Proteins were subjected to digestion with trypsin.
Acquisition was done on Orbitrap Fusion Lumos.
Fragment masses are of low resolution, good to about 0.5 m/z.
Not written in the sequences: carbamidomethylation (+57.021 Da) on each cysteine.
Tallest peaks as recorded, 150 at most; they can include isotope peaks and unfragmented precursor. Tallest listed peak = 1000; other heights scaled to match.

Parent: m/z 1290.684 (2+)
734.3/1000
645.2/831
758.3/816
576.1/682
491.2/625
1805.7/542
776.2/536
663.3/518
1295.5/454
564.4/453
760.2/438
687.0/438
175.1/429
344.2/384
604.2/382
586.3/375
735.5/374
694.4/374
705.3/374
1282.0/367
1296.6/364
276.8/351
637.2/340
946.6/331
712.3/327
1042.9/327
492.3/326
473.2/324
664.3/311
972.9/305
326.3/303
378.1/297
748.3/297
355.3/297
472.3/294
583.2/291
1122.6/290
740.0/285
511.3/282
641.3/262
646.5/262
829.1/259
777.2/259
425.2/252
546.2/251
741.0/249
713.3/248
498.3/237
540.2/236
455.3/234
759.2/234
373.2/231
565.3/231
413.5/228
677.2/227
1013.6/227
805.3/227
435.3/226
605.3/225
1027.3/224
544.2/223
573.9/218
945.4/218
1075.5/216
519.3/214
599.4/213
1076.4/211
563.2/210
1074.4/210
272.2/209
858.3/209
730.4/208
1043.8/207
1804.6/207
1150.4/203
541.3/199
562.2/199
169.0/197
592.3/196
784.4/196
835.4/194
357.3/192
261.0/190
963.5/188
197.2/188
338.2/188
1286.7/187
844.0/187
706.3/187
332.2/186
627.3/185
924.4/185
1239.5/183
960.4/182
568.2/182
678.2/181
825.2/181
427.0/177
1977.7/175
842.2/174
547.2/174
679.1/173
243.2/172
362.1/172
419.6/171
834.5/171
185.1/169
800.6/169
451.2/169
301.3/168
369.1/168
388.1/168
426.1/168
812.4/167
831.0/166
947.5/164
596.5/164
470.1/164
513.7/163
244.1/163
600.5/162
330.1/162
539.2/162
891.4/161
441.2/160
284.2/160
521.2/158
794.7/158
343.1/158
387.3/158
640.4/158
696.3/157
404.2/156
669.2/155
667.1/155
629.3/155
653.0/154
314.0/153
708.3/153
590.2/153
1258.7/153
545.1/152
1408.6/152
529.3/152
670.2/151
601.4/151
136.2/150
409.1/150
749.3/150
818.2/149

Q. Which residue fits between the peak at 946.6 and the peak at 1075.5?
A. Gap of 128.9 observed, consistent with residue mass 129.0 for glutamate (E).

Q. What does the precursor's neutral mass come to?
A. (m/z − 1.00728) × 2 = 2579.353 Da.

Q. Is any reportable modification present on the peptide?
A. Yes, oxidation on M4.

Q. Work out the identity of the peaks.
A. 175.1 [y1]; 344.2 [b3]; 435.3 [y3]; 473.2 [b4-18]; 491.2 [b4]; 546.2 [y4-18]; 564.4 [y4]; 586.3 [b5-18]; 604.2 [b5]; 677.2 [y5]; 705.3 [b6]; 706.3 [b6 iso1]; 734.3 [y6]; 735.5 [y6 iso1]; 748.3 [a7]; 758.3 [b7-18]; 759.2 [b7-18 iso1]; 776.2 [b7]; 777.2 [b7 iso1]; 946.6 [y8]; 947.5 [y8 iso1]; 1075.5 [y9]; 1282.0 [parent-18^2+]; 1295.5 [y11]; 1296.6 [y11 iso1]

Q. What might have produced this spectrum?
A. LTEM[+15.9949]ITAPVEALGYELVGIEFIR, near certain, 99%

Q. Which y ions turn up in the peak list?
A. y1, y3, y4, y5, y6, y8, y9 and y11.

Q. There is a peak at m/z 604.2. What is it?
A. At m/z 604.2 the ion is b5, which denotes the first 5 residues (LTEMI), charge 1+.

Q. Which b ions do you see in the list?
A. b3, b4, b5, b6 and b7.

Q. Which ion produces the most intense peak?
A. m/z 734.3, ion y6, the last 6 residues (GIEFIR), charge 1+.